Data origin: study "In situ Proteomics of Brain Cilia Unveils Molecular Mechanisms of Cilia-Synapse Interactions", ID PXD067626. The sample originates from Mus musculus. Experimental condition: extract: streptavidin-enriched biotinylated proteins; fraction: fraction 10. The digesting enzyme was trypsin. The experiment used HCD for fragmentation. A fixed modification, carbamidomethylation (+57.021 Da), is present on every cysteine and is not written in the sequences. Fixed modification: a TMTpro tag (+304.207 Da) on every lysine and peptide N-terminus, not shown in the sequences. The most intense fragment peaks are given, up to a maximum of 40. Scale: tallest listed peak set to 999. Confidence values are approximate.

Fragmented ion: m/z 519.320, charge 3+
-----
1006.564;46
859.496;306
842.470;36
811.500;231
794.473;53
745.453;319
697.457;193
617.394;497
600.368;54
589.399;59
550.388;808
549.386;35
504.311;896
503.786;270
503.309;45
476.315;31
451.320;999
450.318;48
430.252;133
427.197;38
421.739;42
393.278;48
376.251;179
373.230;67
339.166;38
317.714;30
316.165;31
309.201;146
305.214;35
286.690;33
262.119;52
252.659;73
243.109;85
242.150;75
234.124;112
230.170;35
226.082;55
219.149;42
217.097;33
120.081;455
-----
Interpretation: AQLQNFVK
Confidence: very strong
Chemical formula: C59[13C]14H120N14[15N]4O18 | Share of listed intensity explained: 82% | Cleavages seen: 7 of 7 | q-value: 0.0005 | Source protein: Arf-GAP with coiled-coil, ANK repeat and PH domain-containing protein 2 (Acap2, Q6ZQK5) | Residues: 107-114 | Precursor neutral mass: 1554.938 Da
Matched peaks:
F immonium	120.081
int NF-CO	234.124
int QL	242.150
int QN	243.109
int NF	262.119
whole tag	305.214
b1	376.251
y1	451.320
a2	476.315
b2	504.311
y2	550.388
a3	589.399
b3-NH3	600.368
b3	617.394
y3	697.457
b4	745.453
y4-NH3	794.473
y4	811.500
b5-NH3	842.470
b5	859.496
b6	1006.564